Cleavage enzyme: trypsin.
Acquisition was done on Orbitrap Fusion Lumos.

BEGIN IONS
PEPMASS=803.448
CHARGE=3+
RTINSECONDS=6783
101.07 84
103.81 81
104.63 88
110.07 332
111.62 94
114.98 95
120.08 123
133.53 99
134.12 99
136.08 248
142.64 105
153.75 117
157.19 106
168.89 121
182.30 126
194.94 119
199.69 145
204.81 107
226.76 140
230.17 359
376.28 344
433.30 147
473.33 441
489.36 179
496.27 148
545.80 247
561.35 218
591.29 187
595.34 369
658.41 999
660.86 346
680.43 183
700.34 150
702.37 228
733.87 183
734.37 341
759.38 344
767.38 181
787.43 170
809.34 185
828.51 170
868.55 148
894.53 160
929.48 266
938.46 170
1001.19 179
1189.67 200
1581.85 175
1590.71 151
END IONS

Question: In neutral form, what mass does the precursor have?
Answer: Result 2407.322 Da; calc: (m/z − 1.00728) × 3.

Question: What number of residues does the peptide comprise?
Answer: Its length is 16 residues.

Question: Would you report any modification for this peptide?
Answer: Yes. On the peptide: a TMT 6/10/11-plex tag on the N-terminus, a TMT 6/10/11-plex tag on K1, carbamidomethylation on C3, oxidation on M8 and a TMT 6/10/11-plex tag on K16.

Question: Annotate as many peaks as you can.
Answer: 376.28 is y1 | 433.30 is y2 | 561.35 is y4 | 658.41 is y5 | 828.51 is y7 | 496.27 is b4(2+) | 545.80 is b5(2+) | 1189.67 is b6 | 595.34 is b6(2+) | 660.86 is b7(2+) | 734.37 is b8(2+) | 230.17 is intact tag

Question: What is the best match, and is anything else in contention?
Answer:
#1 [+229.1629]-K[+229.1629]DC[+57.0215]EVVMM[+15.9949]IGLPGAGK[+229.1629]: highly likely, 95%

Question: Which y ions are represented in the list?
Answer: y1, y2, y4, y5 and y7.